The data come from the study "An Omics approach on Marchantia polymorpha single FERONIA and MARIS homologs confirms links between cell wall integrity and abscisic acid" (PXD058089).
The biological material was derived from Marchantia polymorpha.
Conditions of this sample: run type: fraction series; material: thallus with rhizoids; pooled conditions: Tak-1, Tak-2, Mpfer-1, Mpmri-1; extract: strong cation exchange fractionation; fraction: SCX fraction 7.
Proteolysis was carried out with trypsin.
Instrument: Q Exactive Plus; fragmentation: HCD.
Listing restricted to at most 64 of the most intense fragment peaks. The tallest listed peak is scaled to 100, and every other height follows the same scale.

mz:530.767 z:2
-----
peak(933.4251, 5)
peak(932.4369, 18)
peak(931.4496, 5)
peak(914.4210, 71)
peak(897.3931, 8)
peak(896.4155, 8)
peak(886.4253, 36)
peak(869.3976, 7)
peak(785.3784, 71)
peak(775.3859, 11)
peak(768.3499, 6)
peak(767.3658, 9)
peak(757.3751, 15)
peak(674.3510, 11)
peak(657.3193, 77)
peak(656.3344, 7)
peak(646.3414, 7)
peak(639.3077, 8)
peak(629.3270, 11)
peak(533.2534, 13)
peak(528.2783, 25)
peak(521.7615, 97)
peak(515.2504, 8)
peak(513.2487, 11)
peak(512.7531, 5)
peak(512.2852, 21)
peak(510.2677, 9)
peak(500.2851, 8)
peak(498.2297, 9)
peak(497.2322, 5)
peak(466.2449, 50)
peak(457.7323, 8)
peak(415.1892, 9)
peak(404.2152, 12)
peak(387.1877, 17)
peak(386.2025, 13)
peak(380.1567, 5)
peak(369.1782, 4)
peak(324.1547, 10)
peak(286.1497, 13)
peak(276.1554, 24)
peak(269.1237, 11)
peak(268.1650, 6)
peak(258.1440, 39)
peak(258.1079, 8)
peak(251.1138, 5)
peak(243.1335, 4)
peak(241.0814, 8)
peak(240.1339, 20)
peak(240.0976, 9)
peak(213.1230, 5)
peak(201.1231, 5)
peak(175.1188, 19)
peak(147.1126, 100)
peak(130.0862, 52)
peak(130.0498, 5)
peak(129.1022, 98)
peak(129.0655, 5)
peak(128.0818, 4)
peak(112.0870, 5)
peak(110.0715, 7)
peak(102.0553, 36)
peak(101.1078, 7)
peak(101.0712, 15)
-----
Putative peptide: EREIEQEK (99%)
Monoisotopic mass: 1059.5197 Da | Cleavages seen: 7 of 7 | Measured neutral mass: 1059.519 Da | Order taken from the database: none
Ion assignments: 147.1126 = y1, 129.1022 = y1-H2O, 521.7615 = p-H2O^2+, 657.3193 = b5, 785.3784 = b6, 914.4210 = b7, 130.0862 = y1-NH3, 466.2449 = y7^2+, 258.1440 = y2-H2O, 886.4253 = a7, 102.0553 = a1, 528.2783 = b4, 276.1554 = y2, 387.1877 = y3-NH3, 757.3751 = y6-H2O, 101.0712 = Q immonium, 533.2534 = y4, 386.2025 = y3-H2O, 286.1497 = b2, 404.2152 = y3, 269.1237 = b2-NH3, 629.3270 = a5, 775.3859 = y6, 767.3658 = b6-H2O, 415.1892 = b3, 240.0976 = internal EQ-H2O, 510.2677 = b4-H2O, 258.1079 = internal EQ, 897.3931 = b7-NH3, 639.3077 = b5-H2O, 457.7323 = y7-NH3^2+, 515.2504 = y4-H2O, 896.4155 = b7-H2O, 500.2851 = a4, 646.3414 = y5, 101.1078 = K immonium, 768.3499 = b6-NH3, 112.0870 = R-NH3 immonium, 243.1335 = internal EI